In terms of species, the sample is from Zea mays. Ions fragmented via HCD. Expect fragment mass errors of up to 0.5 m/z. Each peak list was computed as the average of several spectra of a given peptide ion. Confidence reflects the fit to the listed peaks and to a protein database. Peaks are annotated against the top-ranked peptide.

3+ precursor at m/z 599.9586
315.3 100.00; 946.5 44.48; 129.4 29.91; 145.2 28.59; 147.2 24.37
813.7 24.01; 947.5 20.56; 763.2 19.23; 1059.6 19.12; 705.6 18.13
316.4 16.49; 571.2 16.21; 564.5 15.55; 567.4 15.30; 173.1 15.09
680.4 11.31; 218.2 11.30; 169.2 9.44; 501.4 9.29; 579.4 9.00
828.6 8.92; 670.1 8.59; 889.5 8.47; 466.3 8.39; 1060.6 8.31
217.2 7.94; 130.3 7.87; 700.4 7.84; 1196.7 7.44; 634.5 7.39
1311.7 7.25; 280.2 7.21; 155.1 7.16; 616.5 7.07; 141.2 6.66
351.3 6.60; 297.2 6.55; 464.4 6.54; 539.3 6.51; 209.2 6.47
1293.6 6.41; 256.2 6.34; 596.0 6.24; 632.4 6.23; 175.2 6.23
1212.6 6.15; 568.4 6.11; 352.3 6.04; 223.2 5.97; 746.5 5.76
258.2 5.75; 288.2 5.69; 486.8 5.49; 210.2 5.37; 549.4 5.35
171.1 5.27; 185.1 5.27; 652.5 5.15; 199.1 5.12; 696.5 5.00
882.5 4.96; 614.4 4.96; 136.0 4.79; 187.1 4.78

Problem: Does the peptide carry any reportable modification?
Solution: The answer is no.

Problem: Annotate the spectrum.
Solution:
* 147.2 = y_1
* 218.2 = y_2
* 315.3 = y_3
* 501.4 = y_5
* 616.5 = y_6
* 889.5 = y_9
* 946.5 = y_10
* 1059.6 = y_11
* 1196.7 = y_12
* 634.5 = y_13^2
* 670.1 = y_14^2
* 705.6 = y_15^2
* 763.2 = y_16^2
* 813.7 = y_17^2
* 173.1 = b_2
* 297.2 = y_3-H2O
* 696.5 = y_15-H2O^2
* 155.1 = b_2-H2O
* 256.2 = b_3-H2O
* 145.2 = a_2
* 947.5 = y_10+i
* 1060.6 = y_11+i

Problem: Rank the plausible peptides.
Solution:
* ATTDAAAHIGGTDDSVPAK (confidence 99%)

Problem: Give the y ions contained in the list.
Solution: y1, y2, y3, y5, y6, y9, y10, y11, y12, y13, y14, y15, y16 and y17.

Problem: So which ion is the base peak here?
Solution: Assignment for m/z 315.3: y_3, i.e. the last 3 residues (PAK), charge 1+.

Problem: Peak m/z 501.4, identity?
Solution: The m/z 501.4 peak is y_5, meaning the last 5 residues (SVPAK), charge 1+.